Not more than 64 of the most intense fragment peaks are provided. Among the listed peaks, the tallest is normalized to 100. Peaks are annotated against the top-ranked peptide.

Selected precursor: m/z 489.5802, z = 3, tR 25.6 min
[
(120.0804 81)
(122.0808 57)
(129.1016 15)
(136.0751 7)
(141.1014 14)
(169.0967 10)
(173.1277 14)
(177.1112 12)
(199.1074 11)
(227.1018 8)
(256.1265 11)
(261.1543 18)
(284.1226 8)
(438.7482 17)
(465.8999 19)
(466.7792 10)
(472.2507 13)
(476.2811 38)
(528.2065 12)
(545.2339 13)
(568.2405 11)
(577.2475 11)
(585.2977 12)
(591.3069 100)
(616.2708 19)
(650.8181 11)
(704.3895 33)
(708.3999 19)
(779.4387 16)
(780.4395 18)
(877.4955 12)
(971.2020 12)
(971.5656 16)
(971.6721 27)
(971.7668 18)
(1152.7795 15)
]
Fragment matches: [(261.1543, "y2"), (476.2811, "y4"), (591.3069, "y5"), (704.3895, "y6"), (585.2977, "y10^2"), (465.8999, "y12^3"), (169.0967, "b2"), (616.2708, "b6"), (129.1016, "y1-H2O"), (141.1014, "a2"), (199.1074, "internal PE-CO"), (227.1018, "internal PE"), (284.1226, "internal PEG"), (545.2339, "internal PEGFN"), (120.0804, "immonium F")]
Interpretation: APEGFNFLDSKNK
ID confidence: 0.99
Alternatives: none
PTMs: none | Chemical formula: C66H99N17O21 | Calculated mass: 1465.7201 Da | Intensity explained: 54% | Bond coverage: 8 of 12 | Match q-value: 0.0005 | Protein's organism: Spironucleus salmonicida | Neutral mass: 1465.719 Da

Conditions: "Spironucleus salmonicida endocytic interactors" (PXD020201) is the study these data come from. The sample originates from Spironucleus salmonicida. Sample conditions: extract: native anti-HA co-immunoprecipitation eluate. The digestion used trypsin. Analysis was carried out on Orbitrap Fusion Lumos.